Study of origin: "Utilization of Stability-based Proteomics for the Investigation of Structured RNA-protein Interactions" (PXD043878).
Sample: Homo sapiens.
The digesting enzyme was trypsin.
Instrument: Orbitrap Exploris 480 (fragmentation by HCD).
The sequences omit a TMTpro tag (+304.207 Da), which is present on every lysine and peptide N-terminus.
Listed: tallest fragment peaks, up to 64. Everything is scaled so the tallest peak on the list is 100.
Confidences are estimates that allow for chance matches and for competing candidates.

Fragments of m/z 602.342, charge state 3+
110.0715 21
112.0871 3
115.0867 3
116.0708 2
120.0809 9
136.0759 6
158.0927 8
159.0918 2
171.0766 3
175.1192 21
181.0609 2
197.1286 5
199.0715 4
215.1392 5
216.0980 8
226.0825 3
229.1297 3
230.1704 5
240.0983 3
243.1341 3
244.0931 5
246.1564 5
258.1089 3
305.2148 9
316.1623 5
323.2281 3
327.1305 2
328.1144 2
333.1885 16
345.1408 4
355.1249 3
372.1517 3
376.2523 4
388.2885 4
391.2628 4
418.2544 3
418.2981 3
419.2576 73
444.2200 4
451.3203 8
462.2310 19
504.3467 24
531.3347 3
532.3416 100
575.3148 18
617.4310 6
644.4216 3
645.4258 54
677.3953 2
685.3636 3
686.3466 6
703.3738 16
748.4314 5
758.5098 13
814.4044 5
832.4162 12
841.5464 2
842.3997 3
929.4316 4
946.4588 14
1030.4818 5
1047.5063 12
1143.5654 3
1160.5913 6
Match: NILLTNEQLESAR (prob. 0.99)
Modifications: only the fixed ones; Formula: C71[13C]7H134N20[15N]2O26; Monoisotopic mass: 1804.0015 Da; Cleavages seen: 12 of 12; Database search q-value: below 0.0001; Protein: Sideroflexin-1 (SFXN1, Q9H9B4); Location: 36-48; Neutral mass: 1804.004 Da; Order not fixed by the main ion series: none
Peaks accounted for:
110.0715 21 n/a
112.0871 3 R-NH3 immonium
115.0867 3 n/a
116.0708 2 n/a
120.0809 9 n/a
136.0759 6 n/a
158.0927 8 y1-NH3
159.0918 2 n/a
171.0766 3 n/a
175.1192 21 y1
181.0609 2 n/a
197.1286 5 int(LT-H2O)
199.0715 4 n/a
215.1392 5 int(LT)
216.0980 8 int(TN)
226.0825 3 int(NE-H2O)
229.1297 3 y2-NH3
230.1704 5 n/a
240.0983 3 int(EQ-H2O)
243.1341 3 int(LE)
244.0931 5 int(NE)
246.1564 5 y2
258.1089 3 int(EQ)
305.2148 9 whole tag
316.1623 5 y3-NH3
323.2281 3 n/a
327.1305 2 int(TNE-H2O)
328.1144 2 n/a
333.1885 16 y3
345.1408 4 int(TNE)
355.1249 3 n/a
372.1517 3 int(NEQ)
376.2523 4 n/a
388.2885 4 n/a
391.2628 4 a1
418.2544 3 n/a
418.2981 3 n/a
419.2576 73 b1
444.2200 4 y4-H2O
451.3203 8 n/a
462.2310 19 y4
504.3467 24 a2
531.3347 3 n/a
532.3416 100 b2
575.3148 18 y5
617.4310 6 a3
644.4216 3 n/a
645.4258 54 b3
677.3953 2 n/a
685.3636 3 y6-H2O
686.3466 6 y6-NH3
703.3738 16 y6
748.4314 5 n/a
758.5098 13 b4
814.4044 5 y7-H2O
832.4162 12 y7
841.5464 2 b5-H2O
842.3997 3 n/a
929.4316 4 y8-NH3
946.4588 14 y8
1030.4818 5 y9-NH3
1047.5063 12 y9
1143.5654 3 y10-NH3
1160.5913 6 y10